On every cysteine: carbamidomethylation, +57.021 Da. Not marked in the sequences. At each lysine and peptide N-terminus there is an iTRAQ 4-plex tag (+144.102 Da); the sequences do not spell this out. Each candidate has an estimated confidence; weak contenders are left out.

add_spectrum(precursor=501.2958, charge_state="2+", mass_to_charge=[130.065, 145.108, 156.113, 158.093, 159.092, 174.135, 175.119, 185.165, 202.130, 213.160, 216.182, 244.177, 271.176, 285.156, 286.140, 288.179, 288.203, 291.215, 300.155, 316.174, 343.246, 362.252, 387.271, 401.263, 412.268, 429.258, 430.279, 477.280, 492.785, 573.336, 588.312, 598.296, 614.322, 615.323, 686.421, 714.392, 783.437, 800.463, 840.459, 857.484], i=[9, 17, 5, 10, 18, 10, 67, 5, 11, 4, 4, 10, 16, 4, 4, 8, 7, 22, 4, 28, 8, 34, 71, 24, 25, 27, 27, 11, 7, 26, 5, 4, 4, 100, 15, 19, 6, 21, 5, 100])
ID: GNLAN(deam)VIR
Certainty: very high
Competing matches: none in contention
Mass error: -1.7 ppm; Share of listed intensity explained: 64%; Precursor neutral mass: 1000.577 Da; Residues the ladder does not order: A4-N5
What each peak is:
145.108: intact tag
158.093: y1-NH3
174.135: a1
175.119: y1
185.165: internal-VI-CO
202.130: b1
213.160: internal-VI
271.176: y2-NH3
286.140: internal-AN(deam)V
288.179: a2
288.203: y2
300.155: internal-LAN(deam)
316.174: b2
387.271: y3
401.263: a3
429.258: b3
492.785: precursor-NH3²⁺
573.336: y5
598.296: b5-NH3
615.323: b5
686.421: y6
714.392: b6
783.437: y7-NH3
800.463: y7

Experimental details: Sample organism: Mus musculus. Protease used: trypsin. For these measurements the instrument was Q Exactive.